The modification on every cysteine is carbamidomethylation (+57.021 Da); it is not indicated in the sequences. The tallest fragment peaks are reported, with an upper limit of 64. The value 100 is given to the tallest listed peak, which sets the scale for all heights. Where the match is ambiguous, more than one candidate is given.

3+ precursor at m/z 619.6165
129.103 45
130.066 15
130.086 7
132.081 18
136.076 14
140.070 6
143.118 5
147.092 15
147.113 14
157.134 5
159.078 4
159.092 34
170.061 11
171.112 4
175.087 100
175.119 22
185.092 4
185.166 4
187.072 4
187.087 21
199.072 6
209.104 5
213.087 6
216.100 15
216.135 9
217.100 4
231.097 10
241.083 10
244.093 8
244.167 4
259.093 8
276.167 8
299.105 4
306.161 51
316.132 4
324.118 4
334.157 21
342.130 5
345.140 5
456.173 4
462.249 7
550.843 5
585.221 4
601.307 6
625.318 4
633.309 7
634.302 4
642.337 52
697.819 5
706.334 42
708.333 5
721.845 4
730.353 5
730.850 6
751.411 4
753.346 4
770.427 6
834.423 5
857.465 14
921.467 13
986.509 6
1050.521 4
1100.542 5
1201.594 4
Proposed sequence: FWEETNESKPM[Oxidation]WTR
Chance of being right: 99%
Modified residues: oxidation on M11 | Explained intensity: 41% | Precursor neutral mass: 1855.828 Da | Order not shown by the fragments: F1-W2, T5-N6, P10-M11
Peak assignments:
- imm. W, 159.092
- y1, 175.119
- y2, 276.167
- a2, 306.161
- b2, 334.157
- int(ETN), 345.140
- y3, 462.249
- y10-CH4SO++, 601.307
- y10++, 633.309
- y5-CH4SO, 642.337
- y11++, 697.819
- y5, 706.334
- y12-H2O++, 753.346
- y6, 834.423
- y7-CH4SO, 857.465
- y7, 921.467
- y8-CH4SO, 986.509
- y8, 1050.521
- y10-CH4SO, 1201.594

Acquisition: Taxon: Nitrospira moscoviensis. Proteolytic enzyme: trypsin. The data come from Q Exactive.